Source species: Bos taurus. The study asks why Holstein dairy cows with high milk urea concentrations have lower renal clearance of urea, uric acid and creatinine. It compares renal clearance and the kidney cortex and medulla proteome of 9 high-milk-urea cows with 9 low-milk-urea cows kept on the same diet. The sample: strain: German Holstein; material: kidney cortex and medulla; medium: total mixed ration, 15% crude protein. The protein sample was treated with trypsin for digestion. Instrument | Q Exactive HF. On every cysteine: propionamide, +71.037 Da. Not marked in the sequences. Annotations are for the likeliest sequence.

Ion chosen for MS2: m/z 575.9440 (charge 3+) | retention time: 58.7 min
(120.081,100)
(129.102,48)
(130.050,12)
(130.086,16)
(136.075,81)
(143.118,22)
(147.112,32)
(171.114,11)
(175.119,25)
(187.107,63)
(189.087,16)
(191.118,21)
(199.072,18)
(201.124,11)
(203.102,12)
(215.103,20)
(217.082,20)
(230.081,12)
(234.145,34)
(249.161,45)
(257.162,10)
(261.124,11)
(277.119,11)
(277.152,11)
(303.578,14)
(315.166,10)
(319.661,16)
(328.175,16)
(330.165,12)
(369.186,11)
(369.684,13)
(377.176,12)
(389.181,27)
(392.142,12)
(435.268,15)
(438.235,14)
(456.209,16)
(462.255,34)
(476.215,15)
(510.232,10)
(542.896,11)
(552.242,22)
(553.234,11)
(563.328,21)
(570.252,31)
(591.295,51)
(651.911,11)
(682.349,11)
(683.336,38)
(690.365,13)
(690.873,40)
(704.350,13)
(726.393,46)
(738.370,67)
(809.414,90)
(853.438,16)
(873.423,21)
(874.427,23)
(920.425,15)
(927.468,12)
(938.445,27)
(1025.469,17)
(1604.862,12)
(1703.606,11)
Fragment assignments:
m/z 147.112: y1
m/z 234.145: y2
m/z 462.255: y4
m/z 591.295: y5
m/z 738.370: y6
m/z 369.684: y6 2+
m/z 809.414: y7
m/z 938.445: y8
m/z 1025.469: y9
m/z 129.102: y1-H2O
m/z 130.086: y1-NH3
m/z 920.425: y8-H2O
m/z 682.349: y12-NH3 2+
m/z 456.209: b4-H2O
m/z 570.252: b5-H2O
m/z 683.336: b6-H2O
m/z 203.102: a2
m/z 315.166: int. NIS
m/z 330.165: int. ISE
m/z 392.142: int. FED
m/z 120.081: imm. F
Potential peptides: {"ETDKNISEAFEDLSK": 0.99}
PTMs: none; Formula: C73H116N18O30; Calculated monoisotopic mass: 1724.8105 Da; Intensity explained: 45%; Backbone bonds with an ion: 8 of 14; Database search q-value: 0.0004; Protein: Vacuolar protein-sorting-associated protein 36 (VPS36, A5PK00); Position in protein: 169-183; Taxon: Bos taurus; Residues whose order the peaks leave open: E1-I6, D12-L13